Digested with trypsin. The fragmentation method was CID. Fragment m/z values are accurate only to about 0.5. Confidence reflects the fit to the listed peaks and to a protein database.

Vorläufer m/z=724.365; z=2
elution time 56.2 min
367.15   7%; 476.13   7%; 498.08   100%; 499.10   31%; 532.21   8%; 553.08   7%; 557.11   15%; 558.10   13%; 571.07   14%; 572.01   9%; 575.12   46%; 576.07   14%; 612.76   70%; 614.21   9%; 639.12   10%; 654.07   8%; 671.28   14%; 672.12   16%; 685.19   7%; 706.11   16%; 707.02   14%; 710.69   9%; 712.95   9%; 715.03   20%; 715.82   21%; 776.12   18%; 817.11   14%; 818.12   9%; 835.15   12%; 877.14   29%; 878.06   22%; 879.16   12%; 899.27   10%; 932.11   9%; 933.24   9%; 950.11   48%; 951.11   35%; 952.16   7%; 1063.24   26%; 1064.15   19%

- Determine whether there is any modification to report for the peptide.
  No, nothing to report.

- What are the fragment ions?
  498.08: y4 | 950.11: b8 | 951.11: b8 iso1 | 499.10: y4 iso1 | 877.14: y7 | 1063.24: y8 | 715.03: precursor-H2O(2+) | 1064.15: y8 iso1 | 776.12: y6 | 672.12: b6 | 817.11: b7-H2O | 571.07: b5 | 835.15: b7 | 639.12: y10(2+) | 818.12: b7-H2O iso1 | 654.07: b6-H2O | 532.21: y8(2+) | 367.15: b4-H2O | 553.08: b5-H2O

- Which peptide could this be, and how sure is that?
  AVTLWTYDPPER - secure, 99%

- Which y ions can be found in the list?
  y4, y6, y7, y8 and y10.

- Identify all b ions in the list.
  b5, b6, b7 and b8.